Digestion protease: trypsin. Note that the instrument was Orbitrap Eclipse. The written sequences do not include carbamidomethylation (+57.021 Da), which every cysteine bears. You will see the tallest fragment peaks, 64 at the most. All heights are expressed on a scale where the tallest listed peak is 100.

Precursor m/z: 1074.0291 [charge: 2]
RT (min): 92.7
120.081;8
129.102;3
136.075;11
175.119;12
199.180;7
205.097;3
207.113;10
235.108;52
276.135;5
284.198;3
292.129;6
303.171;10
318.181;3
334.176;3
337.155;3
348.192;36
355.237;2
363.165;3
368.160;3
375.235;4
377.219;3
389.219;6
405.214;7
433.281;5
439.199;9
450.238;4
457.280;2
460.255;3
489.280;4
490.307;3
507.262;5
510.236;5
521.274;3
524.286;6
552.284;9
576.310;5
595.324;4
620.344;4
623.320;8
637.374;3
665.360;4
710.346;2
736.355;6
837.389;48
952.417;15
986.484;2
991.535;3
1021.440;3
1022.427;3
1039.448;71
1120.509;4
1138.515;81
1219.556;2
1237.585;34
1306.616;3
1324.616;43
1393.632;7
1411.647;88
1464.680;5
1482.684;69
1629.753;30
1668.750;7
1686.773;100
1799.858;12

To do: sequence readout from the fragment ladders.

The uncharged mass of the precursor at m/z 1074.0291 (2+) is 2146.044 Da.

Beginning at water plus a proton (19.018), read the y ions from the C-terminus:
y1 175.119: +156.101 = R
y3 375.235: +200.116 = a mass that would fit L/I + S, or T + V
y4 489.280: +114.045 = N
y5 576.310: +87.030 = S
y7 837.389: +261.079 = a mass that would fit C(+57.02) + T, or M(+15.99) + N
y8 952.417: +115.028 = D
y9 1039.448: +87.031 = S
y10 1138.515: +99.067 = V
y11 1237.585: +99.070 = V
y12 1324.616: +87.031 = S
y13 1411.647: +87.031 = S
y14 1482.684: +71.037 = A
y15 1629.753: +147.069 = F
y16 1686.773: +57.020 = G
y17 1799.858: +113.085 = L/I
MH+ exceeds the last y ion by 347.19, corresponding to an unassigned stretch

Starting from a proton (1.007), the b series reads from the N-terminus:
b2 235.108: +234.101 = a mass that would fit A + Y, or F + S, or H + P
b3 348.192: +113.084 = L/I
b(n) 665.360: +317.168 = an unassigned stretch

So far the sequence reads {234.101}LLGFASSVVSD{261.079}SN{200.116}R, with masses in place of the unread parts. Each L may be isoleucine.

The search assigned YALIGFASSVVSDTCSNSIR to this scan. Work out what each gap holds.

234.101 = YA (calculated 234.100)
261.079 = TC[Carbamidomethyl] (calculated 261.078)
200.116 = SI (calculated 200.116)
Peptide mass: 2146.036 Da (calculated).

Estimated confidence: 99%
Peaks accounted for:
* 1686.773 = y16
* 1411.647 = y13
* 1138.515 = y10
* 1039.448 = y9
* 1482.684 = y14
* 235.108 = b2
* 837.389 = y7
* 1324.616 = y12
* 348.192 = b3
* 1237.585 = y11
* 1629.753 = y15
* 952.417 = y8
* 1799.858 = y17
* 175.119 = y1
* 136.075 = imm. Y
* 207.113 = a2
* 120.081 = imm. F
* 1393.632 = y13-H2O
* 1668.750 = y16-H2O
* 389.219 = internal IGFA
* 576.310 = y5
* 1464.680 = y14-H2O
* 276.135 = internal GFA
* 1120.509 = y10-H2O
* 375.235 = y3
* 489.280 = y4
* 665.360 = b6
* 318.181 = internal IGF
* 637.374 = a6
* 1022.427 = y9-NH3
* 205.097 = internal GF
* 363.165 = internal GFAS
* 1021.440 = y9-H2O
* 1306.616 = y12-H2O
* 284.198 = internal LIG